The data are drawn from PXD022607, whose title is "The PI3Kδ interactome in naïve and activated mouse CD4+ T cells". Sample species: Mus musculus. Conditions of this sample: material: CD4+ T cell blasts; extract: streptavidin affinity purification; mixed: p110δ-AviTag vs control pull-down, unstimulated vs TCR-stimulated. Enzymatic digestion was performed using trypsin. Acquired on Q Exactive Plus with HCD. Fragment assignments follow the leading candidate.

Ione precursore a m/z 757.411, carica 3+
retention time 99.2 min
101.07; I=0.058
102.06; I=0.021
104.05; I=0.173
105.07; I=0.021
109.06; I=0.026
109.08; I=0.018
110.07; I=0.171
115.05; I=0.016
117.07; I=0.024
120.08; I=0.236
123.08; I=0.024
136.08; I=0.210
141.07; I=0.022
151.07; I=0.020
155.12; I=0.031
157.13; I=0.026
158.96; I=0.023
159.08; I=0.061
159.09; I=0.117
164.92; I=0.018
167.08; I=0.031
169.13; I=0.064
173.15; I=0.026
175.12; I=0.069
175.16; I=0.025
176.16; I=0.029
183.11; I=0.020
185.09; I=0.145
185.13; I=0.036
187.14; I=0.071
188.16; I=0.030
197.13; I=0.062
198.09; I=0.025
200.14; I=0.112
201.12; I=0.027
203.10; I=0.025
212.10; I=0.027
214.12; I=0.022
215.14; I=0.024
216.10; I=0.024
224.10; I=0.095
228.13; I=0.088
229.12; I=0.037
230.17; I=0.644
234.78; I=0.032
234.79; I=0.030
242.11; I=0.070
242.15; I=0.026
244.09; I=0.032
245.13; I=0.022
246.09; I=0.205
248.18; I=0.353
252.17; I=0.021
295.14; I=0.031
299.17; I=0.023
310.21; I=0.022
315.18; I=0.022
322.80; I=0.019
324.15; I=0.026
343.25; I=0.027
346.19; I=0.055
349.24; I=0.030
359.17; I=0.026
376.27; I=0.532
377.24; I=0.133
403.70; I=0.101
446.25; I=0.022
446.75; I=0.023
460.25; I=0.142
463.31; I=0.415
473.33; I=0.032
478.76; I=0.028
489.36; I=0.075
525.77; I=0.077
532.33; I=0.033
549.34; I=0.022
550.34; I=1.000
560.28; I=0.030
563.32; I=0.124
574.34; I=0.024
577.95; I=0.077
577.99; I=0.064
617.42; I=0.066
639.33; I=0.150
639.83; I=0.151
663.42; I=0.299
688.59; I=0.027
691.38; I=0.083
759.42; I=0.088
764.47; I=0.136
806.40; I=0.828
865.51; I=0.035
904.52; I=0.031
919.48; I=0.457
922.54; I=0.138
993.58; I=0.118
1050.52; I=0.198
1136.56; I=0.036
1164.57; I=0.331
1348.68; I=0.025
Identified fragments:
101.07: immonium Q
104.05: immonium M
120.08: immonium F
141.07: GT-H2O internal
157.13: IA-CO internal
159.08: GT internal
159.09: immonium W
183.11: LS-H2O internal
185.09: TT-H2O internal
185.13: IA internal
187.14: TL-CO internal
197.13: TL-H2O internal
200.14: NI-CO internal
201.12: LS internal
203.10: TT internal
215.14: TL internal
216.10: QD-CO internal
228.13: NI internal
229.12: DL internal
230.17: tag ion
242.15: IAG internal
244.09: QD internal
245.13: LM internal
246.09: MN internal
299.17: NIA internal
349.24: a1+
359.17: LMN internal
376.27: y1+
377.24: b1+
463.31: y2+
532.33: y3-H2O+
550.34: y3+
563.32: b2+
663.42: y4+
691.38: b3+
764.47: y5+
806.40: b4+
865.51: y6+
904.52: y7-H2O+
919.48: b5+
922.54: y7+
993.58: y8+
1050.52: b6+
1164.57: b7+
1348.68: b9+
Possible identities:
1. [TMT6plex]-FWQDLMNIAGTTLSSK[TMT6plex] - 0.99
Modified residues: a TMT 6/10/11-plex tag on the N-terminus and a TMT 6/10/11-plex tag on K16
Molecular formula: C97[13C]8H166N22[15N]2O29S
Calculated monoisotopic mass: 2269.2182 Da
Share of listed intensity explained: 71%
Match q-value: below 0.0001
Species: Mus musculus